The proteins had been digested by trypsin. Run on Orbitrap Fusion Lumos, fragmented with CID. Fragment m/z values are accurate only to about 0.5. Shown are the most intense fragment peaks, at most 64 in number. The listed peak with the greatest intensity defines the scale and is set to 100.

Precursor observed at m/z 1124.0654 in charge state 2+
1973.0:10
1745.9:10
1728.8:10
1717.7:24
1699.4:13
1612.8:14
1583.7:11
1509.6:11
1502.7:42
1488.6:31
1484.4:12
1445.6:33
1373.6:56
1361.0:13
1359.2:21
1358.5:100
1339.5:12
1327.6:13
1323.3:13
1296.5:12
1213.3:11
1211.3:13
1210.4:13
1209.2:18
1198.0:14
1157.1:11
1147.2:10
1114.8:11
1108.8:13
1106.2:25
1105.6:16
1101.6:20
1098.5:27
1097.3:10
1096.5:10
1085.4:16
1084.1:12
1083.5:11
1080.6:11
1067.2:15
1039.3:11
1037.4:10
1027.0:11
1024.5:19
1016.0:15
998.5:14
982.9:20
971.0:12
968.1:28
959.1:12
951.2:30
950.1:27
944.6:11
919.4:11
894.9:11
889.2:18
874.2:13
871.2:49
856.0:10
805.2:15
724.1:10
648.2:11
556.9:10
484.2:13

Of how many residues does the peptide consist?
The peptide is 22 residues long.

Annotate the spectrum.
648.2 -> y6, 871.2 -> b10-H2O, 889.2 -> b10, 894.9 -> y18^2+, 951.2 -> y9, 1098.5 -> y10, 1114.8 -> precursor-H2O^2+, 1296.5 -> b13, 1358.5 -> y12, 1445.6 -> y13, 1502.7 -> y14, 1717.7 -> y17

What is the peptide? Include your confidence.
VVIFAGGTGSPYFSTDTTSALR (confidence 99%)

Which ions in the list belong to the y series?
y6, y9, y10, y12, y13, y14, y17 and y18.